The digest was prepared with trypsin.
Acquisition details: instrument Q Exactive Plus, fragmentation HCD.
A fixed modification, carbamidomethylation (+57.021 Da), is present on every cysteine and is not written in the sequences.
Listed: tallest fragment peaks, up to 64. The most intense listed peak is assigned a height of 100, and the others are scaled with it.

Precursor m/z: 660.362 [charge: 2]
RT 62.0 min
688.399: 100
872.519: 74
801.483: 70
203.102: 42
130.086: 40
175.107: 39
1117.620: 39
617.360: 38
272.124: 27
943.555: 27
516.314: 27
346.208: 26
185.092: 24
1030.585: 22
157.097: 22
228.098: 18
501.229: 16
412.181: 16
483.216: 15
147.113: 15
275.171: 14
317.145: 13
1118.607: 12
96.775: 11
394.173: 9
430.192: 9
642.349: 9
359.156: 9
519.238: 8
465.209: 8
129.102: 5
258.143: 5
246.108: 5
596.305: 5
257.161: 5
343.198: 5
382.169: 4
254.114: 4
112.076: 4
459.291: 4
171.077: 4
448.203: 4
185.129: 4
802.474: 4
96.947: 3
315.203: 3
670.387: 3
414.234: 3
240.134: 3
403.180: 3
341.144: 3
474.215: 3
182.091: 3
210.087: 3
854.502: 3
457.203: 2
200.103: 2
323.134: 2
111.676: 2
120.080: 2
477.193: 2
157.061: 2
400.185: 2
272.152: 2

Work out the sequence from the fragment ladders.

A neutral mass of 1318.709 Da follows from the precursor at m/z 660.362 with charge 2+.

y series read C-terminus first; origin at water plus a proton (19.018):
y1 147.113: +128.095 = K
y2 275.171: +128.058 = Q
y3 346.208: +71.037 = A
y4 459.291: +113.083 = L/I
y5 516.314: +57.023 = G
y6 617.360: +101.046 = T
y7 688.399: +71.039 = A
y8 801.483: +113.084 = L/I
y9 872.519: +71.036 = A
y10 943.555: +71.036 = A
y11 1030.585: +87.030 = S
y12 1117.620: +87.035 = S
Delta (MH+ - last y): 202.10 = possibly A + M, or T + T (order not shown)

The b series is read from the N-terminus and starts from a proton (1.007):
b2 203.102: +202.095 = possibly A + M, or T + T (order not shown)
b? 448.203: +245.101 = possibly M + N (order not shown)
b? 519.238: +71.035 = A

So far the sequence reads {202.095}SSAALATGLAQK, with masses in place of the unread parts. L is written for L/I.

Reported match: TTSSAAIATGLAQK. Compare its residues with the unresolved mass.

TT accounts for the 202.095 gap (calc. 202.095).
Peptide mass: 1318.709 Da (calculated).

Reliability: 0.99
Marked peaks: 688.40 -> y7 | 872.52 -> y9 | 801.48 -> y8 | 203.10 -> b2 | 130.09 -> y1-17 | 175.11 -> a2 | 1117.62 -> y12 | 617.36 -> y6 | 272.12 -> b3-18 | 943.56 -> y10 | 516.31 -> y5 | 346.21 -> y3 | 185.09 -> b2-18 | 1030.59 -> y11 | 228.10 -> SSA-18 internal | 501.23 -> b6-18 | 147.11 -> y1 | 275.17 -> y2 | 317.15 -> SSAA internal | 430.19 -> b5-18 | 359.16 -> b4-18 | 519.24 -> b6 | 129.10 -> y1-18 | 258.14 -> y2-17 | 246.11 -> SSA internal | 257.16 -> y2-18 | 343.20 -> SAAI internal | 459.29 -> y4 | 448.20 -> b5 | 185.13 -> AI internal | 670.39 -> y7-18 | 854.50 -> y9-18 | 200.10 -> AQ internal